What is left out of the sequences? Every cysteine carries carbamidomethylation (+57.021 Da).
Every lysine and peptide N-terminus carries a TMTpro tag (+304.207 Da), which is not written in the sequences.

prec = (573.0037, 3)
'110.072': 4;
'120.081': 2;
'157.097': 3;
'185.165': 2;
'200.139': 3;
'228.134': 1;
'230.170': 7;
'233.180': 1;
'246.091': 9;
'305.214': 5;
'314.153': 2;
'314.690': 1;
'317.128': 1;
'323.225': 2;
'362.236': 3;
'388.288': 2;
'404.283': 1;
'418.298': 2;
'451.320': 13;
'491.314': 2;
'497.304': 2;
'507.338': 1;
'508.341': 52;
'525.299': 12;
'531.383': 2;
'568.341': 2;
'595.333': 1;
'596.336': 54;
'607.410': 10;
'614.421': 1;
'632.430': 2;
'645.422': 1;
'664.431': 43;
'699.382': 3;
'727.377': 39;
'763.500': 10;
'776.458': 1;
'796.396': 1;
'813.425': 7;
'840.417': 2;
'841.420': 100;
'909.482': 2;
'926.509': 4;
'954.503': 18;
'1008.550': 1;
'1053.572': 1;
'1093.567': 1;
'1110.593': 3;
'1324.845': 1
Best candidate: GYAMNIVGVGK
Certainty: confident
Mods: only the fixed ones
Theoretical neutral mass: 1715.9890 Da
Intensity explained: 90%
Backbone bonds with an ion: 10 of 10
Protein match: Myomesin-3 (MYOM3, A0A9F2N3M7)
Protein positions: 757-767
Order taken from the database: none
Peaks accounted for: {"841.420": "b5", "596.336": "b3", "508.341": "y2", "664.431": "y4", "727.377": "b4", "954.503": "b6", "451.320": "y1", "525.299": "b2", "763.500": "y5", "607.410": "y3", "246.091": "internal MN", "813.425": "a5", "305.214": "intact tag", "926.509": "a6", "200.139": "internal NI-CO", "157.097": "internal VG", "362.236": "b1", "699.382": "a4", "1110.593": "b8", "568.341": "a3", "497.304": "a2", "491.314": "y2-NH3", "317.128": "internal AMN", "228.134": "internal NI", "1053.572": "b7", "1093.567": "b8-NH3"}

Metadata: organism=Python bivittatus. Experimental condition: material: heart ventricle tissue; mixed: pooled feeding timepoints (TMT multiplex). Protease for the digest: trypsin. What were the spectra measured on? Q Exactive HF-X. The peak lists were processed by MaxQuant, which moves fragments of known charge to their 1+ m/z.